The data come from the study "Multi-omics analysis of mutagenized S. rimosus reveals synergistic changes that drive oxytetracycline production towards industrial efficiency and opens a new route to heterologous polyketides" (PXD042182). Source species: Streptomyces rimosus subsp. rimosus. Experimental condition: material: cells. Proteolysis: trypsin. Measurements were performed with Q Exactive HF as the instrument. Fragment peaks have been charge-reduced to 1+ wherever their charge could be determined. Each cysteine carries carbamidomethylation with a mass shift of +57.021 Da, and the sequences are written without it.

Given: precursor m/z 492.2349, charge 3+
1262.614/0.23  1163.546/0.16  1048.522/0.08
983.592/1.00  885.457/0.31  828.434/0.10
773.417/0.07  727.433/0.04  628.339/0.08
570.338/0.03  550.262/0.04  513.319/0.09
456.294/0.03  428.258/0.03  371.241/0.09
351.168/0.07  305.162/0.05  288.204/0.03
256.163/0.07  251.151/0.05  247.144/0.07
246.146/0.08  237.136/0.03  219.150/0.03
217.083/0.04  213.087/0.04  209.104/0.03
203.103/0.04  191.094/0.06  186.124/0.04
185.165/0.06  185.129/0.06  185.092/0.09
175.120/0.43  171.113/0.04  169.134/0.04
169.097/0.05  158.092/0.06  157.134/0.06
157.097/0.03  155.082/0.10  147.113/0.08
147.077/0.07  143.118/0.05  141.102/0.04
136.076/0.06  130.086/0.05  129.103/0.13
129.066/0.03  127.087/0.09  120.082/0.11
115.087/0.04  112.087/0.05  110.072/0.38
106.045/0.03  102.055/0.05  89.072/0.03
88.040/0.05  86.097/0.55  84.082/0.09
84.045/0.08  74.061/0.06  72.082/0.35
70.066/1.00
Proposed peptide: DPVDNVREPYDR (strong, 90%)
Modified residues: none
Mass error: -1.3 ppm
Intensity explained: 36%
Bonds covered: 5 of 11
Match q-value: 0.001
Protein: Ferritin-like domain-containing protein (SRIMR7_27815, A0ABY3Z868)
Location: 174-185
Organism: Streptomyces rimosus
Measured neutral mass: 1473.683 Da
Residues the ladder does not order: D1-P2, N5-E8, P9-D11
Peaks accounted for:
175.120 → y1
550.262 → y4
1048.522 → y8
1163.546 → y9
1262.614 → y10
213.087 → b2
158.092 → y1-17
88.040 → a1
185.092 → a2
70.066 → P immonium
72.082 → V immonium
84.045 → E-18 immonium
102.055 → E immonium
112.087 → R-17 immonium
136.076 → Y immonium